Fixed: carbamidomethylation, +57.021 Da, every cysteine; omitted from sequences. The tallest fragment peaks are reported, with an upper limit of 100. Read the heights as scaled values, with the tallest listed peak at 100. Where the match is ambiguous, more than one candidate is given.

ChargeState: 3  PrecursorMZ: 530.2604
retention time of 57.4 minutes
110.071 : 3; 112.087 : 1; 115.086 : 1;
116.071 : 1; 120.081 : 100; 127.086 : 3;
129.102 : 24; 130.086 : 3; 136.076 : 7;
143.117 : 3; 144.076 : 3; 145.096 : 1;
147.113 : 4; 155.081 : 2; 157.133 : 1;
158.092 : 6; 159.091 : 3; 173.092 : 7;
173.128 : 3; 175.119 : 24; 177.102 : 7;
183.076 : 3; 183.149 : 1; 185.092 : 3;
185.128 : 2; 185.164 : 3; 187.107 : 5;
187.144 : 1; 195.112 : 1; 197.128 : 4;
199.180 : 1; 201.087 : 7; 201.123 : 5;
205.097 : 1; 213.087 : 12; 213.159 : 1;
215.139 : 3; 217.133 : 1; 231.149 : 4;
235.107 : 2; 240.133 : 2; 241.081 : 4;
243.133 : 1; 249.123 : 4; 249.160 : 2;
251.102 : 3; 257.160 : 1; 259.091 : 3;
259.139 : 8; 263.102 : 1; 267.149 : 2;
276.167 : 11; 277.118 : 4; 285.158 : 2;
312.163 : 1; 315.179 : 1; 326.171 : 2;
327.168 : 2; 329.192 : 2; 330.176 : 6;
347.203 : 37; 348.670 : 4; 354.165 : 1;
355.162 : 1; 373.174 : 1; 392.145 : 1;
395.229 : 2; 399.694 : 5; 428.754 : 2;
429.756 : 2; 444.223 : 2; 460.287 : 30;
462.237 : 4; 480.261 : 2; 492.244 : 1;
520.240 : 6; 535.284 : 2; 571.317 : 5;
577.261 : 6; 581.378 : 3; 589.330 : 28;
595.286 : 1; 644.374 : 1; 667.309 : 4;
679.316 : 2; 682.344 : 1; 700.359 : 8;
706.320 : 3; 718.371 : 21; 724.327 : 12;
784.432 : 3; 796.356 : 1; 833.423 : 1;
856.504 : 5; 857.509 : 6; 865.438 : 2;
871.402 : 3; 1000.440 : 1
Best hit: GFKEDFFEEIATR [99%]
Mods: none
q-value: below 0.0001
Protein: F-actin-capping protein subunit alpha (PTTT1_LOCUS38054, A0A8J9SSG8)
Neutral mass: 1587.759 Da
Matched peaks: 175.119 = y1 | 276.167 = y2 | 347.203 = y3 | 460.287 = y4 | 589.330 = y5 | 718.371 = y6 | 865.438 = y7 | 205.097 = b2 | 462.237 = b4 | 577.261 = b5 | 724.327 = b6 | 871.402 = b7 | 1000.440 = b8 | 158.092 = y1-NH3 | 259.139 = y2-NH3 | 329.192 = y3-H2O | 330.176 = y3-NH3 | 571.317 = y5-H2O | 700.359 = y6-H2O | 315.179 = b3-H2O | 444.223 = b4-H2O | 706.320 = b6-H2O | 177.102 = a2 | 145.096 = AT-CO internal | 155.081 = AT-H2O internal | 157.133 = IA-CO internal | 173.092 = AT internal | 185.128 = IA internal | 215.139 = EI-CO internal | 235.107 = DF-CO internal | 241.081 = EE-H2O internal | 243.133 = EI internal | 249.123 = FE-CO internal | 259.091 = EE internal | 263.102 = DF internal | 277.118 = FE internal | 355.162 = KED-H2O internal | 373.174 = KED internal | 392.145 = EDF internal | 520.240 = FKED internal | 112.087 = imm. R-NH3 | 120.081 = imm. F

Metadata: Source species: Phaeodactylum tricornutum. Proteolytic enzyme: trypsin. Instrument | Q Exactive Plus.